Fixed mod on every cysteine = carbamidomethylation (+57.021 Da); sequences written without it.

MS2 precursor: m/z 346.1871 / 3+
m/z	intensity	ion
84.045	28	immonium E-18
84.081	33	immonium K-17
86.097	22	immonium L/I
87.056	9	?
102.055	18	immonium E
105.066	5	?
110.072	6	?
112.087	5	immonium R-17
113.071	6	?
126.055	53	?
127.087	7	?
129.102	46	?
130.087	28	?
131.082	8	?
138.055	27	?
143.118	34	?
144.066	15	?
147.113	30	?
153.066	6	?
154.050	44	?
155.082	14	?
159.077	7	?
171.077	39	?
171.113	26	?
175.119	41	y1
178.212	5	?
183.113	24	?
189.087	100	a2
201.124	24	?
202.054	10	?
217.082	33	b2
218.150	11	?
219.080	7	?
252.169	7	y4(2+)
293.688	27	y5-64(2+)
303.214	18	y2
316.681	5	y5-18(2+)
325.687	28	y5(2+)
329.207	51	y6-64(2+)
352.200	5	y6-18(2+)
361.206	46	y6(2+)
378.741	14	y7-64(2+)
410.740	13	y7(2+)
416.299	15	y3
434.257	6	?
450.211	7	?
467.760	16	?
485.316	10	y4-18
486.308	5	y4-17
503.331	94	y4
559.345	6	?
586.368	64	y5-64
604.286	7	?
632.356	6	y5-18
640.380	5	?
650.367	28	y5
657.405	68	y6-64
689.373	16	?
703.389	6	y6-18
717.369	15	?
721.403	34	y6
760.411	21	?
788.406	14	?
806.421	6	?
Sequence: SEVAM[Oxidation]SIKR
How sure: 99%
Modifications: oxidation on M5 | Chemical formula: C42H77N13O15S | Explained intensity: 58% | Order not fixed by the main ion series: S1-E2

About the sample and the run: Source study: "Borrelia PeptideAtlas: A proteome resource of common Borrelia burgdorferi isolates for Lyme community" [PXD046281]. The analysed material came from Borreliella burgdorferi. Conditions of this sample: run type: fraction series; strain: B31-5A4; extract: total proteome, high pH reversed-phase fractionation; fraction: fraction 3.